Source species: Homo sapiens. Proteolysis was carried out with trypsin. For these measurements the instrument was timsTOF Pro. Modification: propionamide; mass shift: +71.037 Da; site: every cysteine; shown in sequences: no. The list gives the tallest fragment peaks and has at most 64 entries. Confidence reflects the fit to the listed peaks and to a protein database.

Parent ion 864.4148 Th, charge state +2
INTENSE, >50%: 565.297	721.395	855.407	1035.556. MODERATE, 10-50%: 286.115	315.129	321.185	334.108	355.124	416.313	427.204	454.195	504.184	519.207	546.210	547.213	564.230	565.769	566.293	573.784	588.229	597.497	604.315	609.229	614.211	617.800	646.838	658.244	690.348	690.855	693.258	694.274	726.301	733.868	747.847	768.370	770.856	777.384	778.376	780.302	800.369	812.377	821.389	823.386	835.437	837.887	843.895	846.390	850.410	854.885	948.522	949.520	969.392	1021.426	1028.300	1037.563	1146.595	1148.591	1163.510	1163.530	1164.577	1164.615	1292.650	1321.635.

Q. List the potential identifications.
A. {"SSSSSQESLNRPFSSK": "99%"}

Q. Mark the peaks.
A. precursor-H2O²⁺ = 855.41, y5 = 565.30, y9 = 1035.56, y6 = 721.40, y14²⁺ = 777.38, b11 = 1163.53, y7 = 835.44, y14-H2O²⁺ = 768.37, y12²⁺ = 690.35, y12²⁺+i = 690.86, y10-H2O = 1146.60, y11 = 1292.65, b8 = 780.30, y13²⁺ = 733.87, b6 = 564.23, y10 = 1164.62, b6-H2O = 546.21, y8 = 948.52, b7 = 693.26, y15-NH3²⁺ = 812.38, y11²⁺ = 646.84, b14²⁺ = 747.85

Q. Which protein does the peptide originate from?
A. CLIP-associating protein 2 (CLASP2, O75122), residues 323 to 338.